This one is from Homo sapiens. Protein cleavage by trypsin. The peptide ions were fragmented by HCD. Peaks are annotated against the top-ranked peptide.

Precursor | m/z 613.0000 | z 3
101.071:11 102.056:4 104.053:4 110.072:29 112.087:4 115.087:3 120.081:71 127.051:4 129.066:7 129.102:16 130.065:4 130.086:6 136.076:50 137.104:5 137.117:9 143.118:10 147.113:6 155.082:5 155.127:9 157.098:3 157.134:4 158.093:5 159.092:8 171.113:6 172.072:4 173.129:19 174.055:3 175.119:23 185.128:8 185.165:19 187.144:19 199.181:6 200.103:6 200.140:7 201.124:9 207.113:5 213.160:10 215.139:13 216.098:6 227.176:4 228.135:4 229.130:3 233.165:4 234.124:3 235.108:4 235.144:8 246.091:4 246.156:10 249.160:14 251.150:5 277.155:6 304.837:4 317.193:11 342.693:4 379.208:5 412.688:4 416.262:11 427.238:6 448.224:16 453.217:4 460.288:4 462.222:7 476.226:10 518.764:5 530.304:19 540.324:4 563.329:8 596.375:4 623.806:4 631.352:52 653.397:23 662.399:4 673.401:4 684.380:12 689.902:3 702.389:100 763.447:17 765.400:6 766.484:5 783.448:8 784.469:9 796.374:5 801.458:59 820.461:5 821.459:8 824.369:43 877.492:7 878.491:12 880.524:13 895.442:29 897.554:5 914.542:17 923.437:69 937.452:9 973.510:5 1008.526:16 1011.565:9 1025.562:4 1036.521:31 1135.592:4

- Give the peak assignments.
  175.119 y1
246.156 y2
317.193 y3
416.262 y4
530.304 y5
631.352 y6
702.389 y7
801.458 y8
914.542 y9
476.226 b4
824.369 b8
412.688 b8^2+
923.437 b9
462.222 b9^2+
1036.521 b10
518.764 b10^2+
1135.592 b11
158.093 y1-NH3
229.130 y2-NH3
684.380 y7-H2O
342.693 y7-H2O^2+
783.448 y8-H2O
453.217 b9-H2O^2+
796.374 a8
895.442 a9
1008.526 a10
129.102 internal GV-CO
143.118 internal VA-CO
157.098 internal GV
171.113 internal VA
185.165 internal VL-CO
207.113 internal SF-CO
213.160 internal VL
216.098 internal TN
235.108 internal SF
112.087 immonium R-NH3
120.081 immonium F

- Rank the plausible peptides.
  GFRN[Deamidated]GSFGVLVATNVAAR (0.99)

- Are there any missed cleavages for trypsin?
  The peptide has 1, after R3.

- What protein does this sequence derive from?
  Nucleolar RNA helicase 2 (DDX21, Q9NR30), residues 482 to 499.